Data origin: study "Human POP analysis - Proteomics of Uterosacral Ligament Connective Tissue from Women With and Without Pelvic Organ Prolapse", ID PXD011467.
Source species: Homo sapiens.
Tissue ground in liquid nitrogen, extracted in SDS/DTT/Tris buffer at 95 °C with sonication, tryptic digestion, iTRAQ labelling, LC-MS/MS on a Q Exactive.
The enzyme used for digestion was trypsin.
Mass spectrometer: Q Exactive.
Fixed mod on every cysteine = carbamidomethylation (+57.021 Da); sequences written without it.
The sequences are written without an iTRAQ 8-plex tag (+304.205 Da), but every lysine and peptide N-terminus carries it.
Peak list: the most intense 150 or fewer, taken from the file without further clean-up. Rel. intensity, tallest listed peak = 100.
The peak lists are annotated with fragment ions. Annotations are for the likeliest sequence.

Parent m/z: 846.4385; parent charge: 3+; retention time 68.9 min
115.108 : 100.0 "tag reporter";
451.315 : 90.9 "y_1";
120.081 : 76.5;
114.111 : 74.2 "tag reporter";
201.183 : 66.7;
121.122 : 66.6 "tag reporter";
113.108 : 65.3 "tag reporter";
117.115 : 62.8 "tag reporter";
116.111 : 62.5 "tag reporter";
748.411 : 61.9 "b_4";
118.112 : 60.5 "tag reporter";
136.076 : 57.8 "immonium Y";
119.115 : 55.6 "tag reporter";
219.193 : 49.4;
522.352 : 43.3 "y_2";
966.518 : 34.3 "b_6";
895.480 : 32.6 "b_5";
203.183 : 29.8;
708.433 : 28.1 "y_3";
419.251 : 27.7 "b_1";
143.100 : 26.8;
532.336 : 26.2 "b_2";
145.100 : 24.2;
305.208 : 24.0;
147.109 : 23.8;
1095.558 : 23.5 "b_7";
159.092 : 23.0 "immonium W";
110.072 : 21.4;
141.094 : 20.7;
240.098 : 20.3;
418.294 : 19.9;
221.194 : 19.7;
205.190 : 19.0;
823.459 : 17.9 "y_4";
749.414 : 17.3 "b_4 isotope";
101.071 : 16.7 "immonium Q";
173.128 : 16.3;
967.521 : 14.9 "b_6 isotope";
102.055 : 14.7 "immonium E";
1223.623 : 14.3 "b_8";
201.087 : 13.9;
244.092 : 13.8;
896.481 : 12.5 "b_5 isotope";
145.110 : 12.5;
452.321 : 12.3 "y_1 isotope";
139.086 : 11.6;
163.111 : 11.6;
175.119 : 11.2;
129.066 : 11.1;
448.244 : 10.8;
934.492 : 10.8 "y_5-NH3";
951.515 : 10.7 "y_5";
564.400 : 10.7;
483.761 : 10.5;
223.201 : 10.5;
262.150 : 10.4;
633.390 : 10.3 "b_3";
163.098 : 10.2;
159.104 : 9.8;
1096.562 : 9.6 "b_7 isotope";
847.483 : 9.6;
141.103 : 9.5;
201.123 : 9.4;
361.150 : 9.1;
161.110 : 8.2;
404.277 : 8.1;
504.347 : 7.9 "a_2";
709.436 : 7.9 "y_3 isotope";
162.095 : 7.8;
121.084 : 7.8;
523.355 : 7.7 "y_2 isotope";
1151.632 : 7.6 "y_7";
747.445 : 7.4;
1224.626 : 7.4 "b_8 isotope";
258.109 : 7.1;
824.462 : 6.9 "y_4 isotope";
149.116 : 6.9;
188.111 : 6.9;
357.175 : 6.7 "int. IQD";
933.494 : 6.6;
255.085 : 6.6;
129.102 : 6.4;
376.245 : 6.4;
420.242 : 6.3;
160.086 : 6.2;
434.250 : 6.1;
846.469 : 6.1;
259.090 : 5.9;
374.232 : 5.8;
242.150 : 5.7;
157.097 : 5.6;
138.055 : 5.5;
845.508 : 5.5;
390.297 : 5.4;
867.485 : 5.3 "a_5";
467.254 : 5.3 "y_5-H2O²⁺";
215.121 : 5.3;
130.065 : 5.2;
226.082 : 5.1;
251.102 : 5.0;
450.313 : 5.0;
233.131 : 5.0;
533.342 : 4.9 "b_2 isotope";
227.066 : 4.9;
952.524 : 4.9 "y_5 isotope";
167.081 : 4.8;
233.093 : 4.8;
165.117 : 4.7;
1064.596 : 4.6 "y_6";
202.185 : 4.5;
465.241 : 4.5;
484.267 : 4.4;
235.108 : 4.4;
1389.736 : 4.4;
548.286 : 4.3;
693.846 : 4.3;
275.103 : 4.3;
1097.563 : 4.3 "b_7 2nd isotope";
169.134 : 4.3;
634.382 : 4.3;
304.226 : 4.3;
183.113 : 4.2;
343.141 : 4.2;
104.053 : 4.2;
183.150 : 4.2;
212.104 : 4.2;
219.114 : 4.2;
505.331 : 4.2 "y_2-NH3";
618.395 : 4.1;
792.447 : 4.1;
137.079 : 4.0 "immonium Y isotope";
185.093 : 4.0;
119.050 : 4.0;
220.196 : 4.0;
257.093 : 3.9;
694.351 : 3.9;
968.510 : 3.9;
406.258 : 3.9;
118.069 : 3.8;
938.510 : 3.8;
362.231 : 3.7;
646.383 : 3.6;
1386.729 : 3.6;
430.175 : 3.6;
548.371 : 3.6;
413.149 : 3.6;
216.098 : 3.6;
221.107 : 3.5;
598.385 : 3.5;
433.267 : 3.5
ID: NLTDFAEQYSIQDWAK
Estimated confidence: secure
Next best: none close
Modified residues: only the fixed ones | Formula: C101[13C]14H173N27[15N]2O35 | Error: -4.8 ppm | Cleavages seen: 15 of 15 | Species: Homo sapiens | Measured neutral mass: 2536.294 Da | Residues whose order the peaks leave open: none